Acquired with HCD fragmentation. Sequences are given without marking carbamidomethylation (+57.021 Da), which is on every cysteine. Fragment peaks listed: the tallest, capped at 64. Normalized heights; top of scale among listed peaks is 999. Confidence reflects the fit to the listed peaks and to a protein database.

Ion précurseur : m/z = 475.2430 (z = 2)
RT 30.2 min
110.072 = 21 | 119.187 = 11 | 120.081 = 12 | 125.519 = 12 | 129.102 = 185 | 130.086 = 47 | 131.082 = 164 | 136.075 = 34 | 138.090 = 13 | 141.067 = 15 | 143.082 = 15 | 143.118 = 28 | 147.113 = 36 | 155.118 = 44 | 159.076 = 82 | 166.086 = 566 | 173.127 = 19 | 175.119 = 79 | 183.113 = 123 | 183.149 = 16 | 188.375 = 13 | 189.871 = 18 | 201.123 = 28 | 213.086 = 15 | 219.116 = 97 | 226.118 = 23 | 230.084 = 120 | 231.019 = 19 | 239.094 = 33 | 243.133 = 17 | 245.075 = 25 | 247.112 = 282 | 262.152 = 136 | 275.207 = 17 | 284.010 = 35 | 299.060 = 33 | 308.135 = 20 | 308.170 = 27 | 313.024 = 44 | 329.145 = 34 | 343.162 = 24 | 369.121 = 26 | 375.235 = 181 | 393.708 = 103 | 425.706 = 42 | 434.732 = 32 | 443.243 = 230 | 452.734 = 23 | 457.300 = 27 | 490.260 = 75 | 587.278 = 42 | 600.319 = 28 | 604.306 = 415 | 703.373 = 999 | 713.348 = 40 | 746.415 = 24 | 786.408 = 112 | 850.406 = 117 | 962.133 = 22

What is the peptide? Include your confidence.
1. VM(ox)VNDLSR - high

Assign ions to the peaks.
175.119: y1, 262.152: y2, 375.235: y3, 490.260: y4, 604.306: y5, 703.373: y6, 850.406: y7, 425.706: y7(2+), 247.112: b2, 587.278: y5-NH3, 786.408: y7-CH4SO, 393.708: y7-CH4SO(2+), 183.113: b2-CH4SO, 219.116: a2, 443.243: parent-CH4SO(2+), 173.127: internal LS-CO, 201.123: internal LS, 329.145: internal VND, 343.162: internal NDL